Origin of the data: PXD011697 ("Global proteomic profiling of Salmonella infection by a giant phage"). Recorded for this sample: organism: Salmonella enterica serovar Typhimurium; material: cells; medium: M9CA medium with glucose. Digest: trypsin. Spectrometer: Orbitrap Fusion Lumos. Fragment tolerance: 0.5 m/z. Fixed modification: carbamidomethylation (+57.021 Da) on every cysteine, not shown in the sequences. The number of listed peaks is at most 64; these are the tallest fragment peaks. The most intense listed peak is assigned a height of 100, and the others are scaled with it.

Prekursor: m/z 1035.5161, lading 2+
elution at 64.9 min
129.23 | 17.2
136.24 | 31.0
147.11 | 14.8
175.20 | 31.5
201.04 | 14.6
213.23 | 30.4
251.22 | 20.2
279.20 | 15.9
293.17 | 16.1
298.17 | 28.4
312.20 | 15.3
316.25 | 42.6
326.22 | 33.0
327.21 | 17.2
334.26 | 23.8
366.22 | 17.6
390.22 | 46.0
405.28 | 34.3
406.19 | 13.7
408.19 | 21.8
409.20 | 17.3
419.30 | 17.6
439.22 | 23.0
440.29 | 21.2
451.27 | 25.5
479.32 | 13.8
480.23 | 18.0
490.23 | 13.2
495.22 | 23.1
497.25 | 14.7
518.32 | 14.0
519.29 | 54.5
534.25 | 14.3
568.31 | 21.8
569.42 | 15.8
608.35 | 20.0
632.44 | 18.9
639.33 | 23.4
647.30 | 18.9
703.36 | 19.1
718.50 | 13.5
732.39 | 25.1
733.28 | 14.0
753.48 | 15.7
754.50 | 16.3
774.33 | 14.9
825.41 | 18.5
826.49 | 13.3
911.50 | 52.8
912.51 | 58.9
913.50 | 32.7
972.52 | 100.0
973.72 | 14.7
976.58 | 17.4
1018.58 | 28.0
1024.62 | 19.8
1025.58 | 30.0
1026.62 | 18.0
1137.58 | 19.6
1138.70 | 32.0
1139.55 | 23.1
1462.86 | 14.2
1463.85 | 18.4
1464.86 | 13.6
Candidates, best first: {"LSDYEPDILISANAAGQHR": "confident"}
Mods: none | Elemental formula: C89H140N26O31 | Calculated mass: 2069.0178 Da | Matched intensity: 31% | Cleavages seen: 13 of 18 | Observed mass: 2069.018 Da | Residues whose order the peaks leave open: L1-S2, Y4-E5, P6-I8, S11-A12
Fragment ions: 175.20 [y1], 312.20 [y2], 440.29 [y3], 497.25 [y4], 568.31 [y5], 639.33 [y6], 753.48 [y7], 911.50 [y9], 1024.62 [y10], 1137.58 [y11], 1462.86 [y14], 201.04 [b2], 316.25 [b3], 608.35 [b5], 480.23 [y4-NH3], 298.17 [b3-H2O], 451.27 [a4], 1018.58 [a9], 479.32 [b4 or y4-H2O], 136.24 [imm. Y]